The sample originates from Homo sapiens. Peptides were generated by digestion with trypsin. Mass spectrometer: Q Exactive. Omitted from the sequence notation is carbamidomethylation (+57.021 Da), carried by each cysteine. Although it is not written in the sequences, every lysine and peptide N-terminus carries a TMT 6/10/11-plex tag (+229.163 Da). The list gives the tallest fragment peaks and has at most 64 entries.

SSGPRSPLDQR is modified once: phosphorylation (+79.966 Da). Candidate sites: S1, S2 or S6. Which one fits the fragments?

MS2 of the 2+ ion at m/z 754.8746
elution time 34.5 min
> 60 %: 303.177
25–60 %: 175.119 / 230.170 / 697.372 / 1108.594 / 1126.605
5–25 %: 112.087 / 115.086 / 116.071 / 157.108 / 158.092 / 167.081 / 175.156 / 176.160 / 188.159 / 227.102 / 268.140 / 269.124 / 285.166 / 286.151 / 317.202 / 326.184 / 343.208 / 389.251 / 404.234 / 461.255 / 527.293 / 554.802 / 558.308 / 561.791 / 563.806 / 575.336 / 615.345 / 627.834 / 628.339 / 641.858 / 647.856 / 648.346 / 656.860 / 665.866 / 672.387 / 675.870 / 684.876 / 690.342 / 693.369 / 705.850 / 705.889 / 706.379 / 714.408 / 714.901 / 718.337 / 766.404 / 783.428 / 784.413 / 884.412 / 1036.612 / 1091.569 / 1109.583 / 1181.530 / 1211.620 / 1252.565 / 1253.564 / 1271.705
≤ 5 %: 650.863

When tested against b2+ at 404.234, b3+ at 461.255 and b4+ at 558.308, the placement at S6 holds and the placement at S2 does not. Localization to S6 is in line with b1+ at 317.202, b2+ at 404.234 and b3+ at 461.255; localization to S1 is not. Assigned site S6: SSGPRS[Phospho]PLDQR.

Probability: 99%
Identified fragments:
ion	m/z
y2+	303.18
intact tag	230.17
y1+	175.12
b9-H3PO4+	1108.59
y5+	628.34
precursor-H3PO4++	705.89
immonium R-NH3	112.09
y2-NH3+	286.15
b6-H3PO4+	783.43
b3+	461.26
b1+	317.20
y1-NH3+	158.09
y2-H2O+	285.17
b9-H3PO4++	554.80
y1-H2O+	157.11
b2+	404.23
b4+	558.31
b5+	714.41